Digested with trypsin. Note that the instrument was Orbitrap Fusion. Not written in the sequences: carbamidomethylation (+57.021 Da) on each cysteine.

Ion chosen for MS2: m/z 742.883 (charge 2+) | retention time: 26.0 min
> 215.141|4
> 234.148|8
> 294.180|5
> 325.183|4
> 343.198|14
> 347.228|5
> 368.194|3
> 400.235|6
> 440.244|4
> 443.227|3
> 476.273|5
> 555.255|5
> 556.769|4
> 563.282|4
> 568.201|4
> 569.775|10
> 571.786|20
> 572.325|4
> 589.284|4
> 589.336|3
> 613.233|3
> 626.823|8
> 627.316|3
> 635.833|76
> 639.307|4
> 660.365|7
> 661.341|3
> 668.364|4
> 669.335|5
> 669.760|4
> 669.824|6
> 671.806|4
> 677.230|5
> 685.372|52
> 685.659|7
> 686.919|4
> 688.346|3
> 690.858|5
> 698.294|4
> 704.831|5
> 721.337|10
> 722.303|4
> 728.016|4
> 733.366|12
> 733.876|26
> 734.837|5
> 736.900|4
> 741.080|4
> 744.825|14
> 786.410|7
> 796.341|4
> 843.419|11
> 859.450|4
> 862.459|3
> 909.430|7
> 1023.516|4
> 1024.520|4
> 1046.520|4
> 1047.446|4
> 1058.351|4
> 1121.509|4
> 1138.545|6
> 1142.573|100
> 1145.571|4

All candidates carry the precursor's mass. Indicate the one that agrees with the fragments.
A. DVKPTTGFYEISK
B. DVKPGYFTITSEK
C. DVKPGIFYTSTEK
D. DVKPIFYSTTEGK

DVKPTTGFYEISK, option A. b and y ions with a match: 14 for A, 7 for B, 7 for C and 7 for D.

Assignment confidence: 99%
Fragment annotation:
y2 234.148
b3-H2O 325.183
b3 343.198
y3 347.228
b4 440.244
y4 476.273
y10-NH3++ 563.282
b10++ 569.775
y10++ 571.786
y11-H2O++ 626.823
y11-NH3++ 627.316
y11++ 635.833
b12++ 669.824
y12++ 685.372
parent-H2O++ 733.876
y6 786.410
y7 843.419
b10-NH3 1121.509
b10 1138.545
y10 1142.573